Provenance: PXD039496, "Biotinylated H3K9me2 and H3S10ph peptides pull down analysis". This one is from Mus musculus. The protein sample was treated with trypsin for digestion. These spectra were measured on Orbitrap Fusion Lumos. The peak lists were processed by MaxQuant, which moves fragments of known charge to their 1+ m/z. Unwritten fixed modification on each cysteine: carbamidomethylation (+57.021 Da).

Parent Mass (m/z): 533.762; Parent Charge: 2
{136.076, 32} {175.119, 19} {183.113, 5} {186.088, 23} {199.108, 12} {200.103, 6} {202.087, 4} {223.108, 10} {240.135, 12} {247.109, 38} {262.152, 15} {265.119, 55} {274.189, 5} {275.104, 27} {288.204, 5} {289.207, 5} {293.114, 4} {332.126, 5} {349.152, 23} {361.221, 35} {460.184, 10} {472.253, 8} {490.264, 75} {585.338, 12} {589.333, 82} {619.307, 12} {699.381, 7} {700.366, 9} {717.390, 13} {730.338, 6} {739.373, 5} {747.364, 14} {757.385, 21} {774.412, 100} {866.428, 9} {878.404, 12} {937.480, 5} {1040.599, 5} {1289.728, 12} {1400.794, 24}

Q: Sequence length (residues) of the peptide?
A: Number of residues: 9.

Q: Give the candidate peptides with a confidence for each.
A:
- EYGQVESVR: 99%

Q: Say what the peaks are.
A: 136.076 = imm Y | 175.119 = y1 | 186.088 = internal-GQ | 265.119 = a2 | 274.189 = y2 | 275.104 = b2-18 | 293.114 = b2 | 332.126 = b3-18 | 349.152 = internal-YGQ | 361.221 = y3 | 460.184 = b4-18 | 472.253 = y4-18 | 490.264 = y4 | 589.333 = y5 | 699.381 = y6-18 | 700.366 = y6-17 | 717.390 = y6 | 757.385 = y7-17 | 774.412 = y7 | 937.480 = y8